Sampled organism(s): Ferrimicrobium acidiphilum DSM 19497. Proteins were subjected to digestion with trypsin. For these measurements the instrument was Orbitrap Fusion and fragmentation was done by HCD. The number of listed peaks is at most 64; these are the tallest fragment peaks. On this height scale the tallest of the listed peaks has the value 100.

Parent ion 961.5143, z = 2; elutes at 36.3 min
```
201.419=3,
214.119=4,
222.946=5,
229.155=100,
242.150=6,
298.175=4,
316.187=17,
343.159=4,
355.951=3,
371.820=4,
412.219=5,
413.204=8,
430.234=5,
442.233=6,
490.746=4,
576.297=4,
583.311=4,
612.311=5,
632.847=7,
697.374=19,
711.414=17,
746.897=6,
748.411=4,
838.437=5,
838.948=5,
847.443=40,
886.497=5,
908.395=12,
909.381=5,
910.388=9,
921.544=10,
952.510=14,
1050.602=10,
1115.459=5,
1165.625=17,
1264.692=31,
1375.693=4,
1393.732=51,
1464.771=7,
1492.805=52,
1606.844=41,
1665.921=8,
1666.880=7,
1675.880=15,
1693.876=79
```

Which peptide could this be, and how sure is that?
AVALAERPIEDVEVNSPL [99%]

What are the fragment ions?
229.155 (y2), 316.187 (y3), 430.234 (y4), 242.150 (b3), 711.414 (b7), 921.544 (b9), 1050.602 (b10), 1165.625 (b11), 583.311 (b11 2+), 1264.692 (b12), 632.847 (b12 2+), 1393.732 (b13), 697.374 (b13 2+), 1492.805 (b14), 746.897 (b14 2+), 1606.844 (b15), 1693.876 (b16), 847.443 (b16 2+), 298.175 (y3-H2O), 412.219 (y4-H2O), 413.204 (y4-NH3), 1675.880 (b16-H2O), 838.437 (b16-H2O 2+), 952.510 (p-H2O 2+), 214.119 (internal VN), 343.159 (internal EVN), 442.233 (internal VEVN)

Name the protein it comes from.
Protein translocase subunit SecA (secA, A0A0D8FVV7), residues 867 to 884.

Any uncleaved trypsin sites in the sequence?
The peptide contains none.

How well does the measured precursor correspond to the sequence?
The calculated value is m/z 961.5151, and the resulting error is -0.8 ppm.